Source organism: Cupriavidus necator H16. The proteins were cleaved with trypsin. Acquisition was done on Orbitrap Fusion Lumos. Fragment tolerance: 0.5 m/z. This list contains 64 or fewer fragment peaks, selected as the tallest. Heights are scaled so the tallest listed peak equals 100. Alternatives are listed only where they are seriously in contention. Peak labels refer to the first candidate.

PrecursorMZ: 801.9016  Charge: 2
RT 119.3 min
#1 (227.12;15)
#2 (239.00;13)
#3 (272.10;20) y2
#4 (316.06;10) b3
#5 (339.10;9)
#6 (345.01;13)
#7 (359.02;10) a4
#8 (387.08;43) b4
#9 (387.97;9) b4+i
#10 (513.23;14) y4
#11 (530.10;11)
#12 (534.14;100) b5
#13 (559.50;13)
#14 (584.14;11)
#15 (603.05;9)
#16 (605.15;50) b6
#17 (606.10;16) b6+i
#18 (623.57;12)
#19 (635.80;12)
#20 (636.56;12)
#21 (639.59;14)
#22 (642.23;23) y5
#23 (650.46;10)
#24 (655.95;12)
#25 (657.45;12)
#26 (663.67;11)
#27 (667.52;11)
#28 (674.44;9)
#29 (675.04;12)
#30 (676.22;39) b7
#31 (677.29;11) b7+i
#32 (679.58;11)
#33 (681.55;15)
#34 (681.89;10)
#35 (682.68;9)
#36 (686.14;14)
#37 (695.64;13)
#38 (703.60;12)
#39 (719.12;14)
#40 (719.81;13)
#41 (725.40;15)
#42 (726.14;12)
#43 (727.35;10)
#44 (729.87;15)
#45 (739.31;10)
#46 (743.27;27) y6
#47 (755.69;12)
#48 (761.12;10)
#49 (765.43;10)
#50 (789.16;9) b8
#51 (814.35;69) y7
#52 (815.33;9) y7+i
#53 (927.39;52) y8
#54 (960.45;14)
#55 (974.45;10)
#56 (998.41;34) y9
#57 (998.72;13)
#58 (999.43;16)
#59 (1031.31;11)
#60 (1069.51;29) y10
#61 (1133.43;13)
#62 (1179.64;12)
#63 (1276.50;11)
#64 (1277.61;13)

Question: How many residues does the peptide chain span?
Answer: Its length is 15 residues.

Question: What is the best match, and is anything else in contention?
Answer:
- [Gln->pyro-Glu]-QFGAM[Oxidation]AAIATEQLPR [very high]

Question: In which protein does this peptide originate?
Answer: Pyoverdine biosynthesis regulatory protein (H16_B1688, Q0K0K1), residues 60 to 74; number of other genes with the same peptide: 1.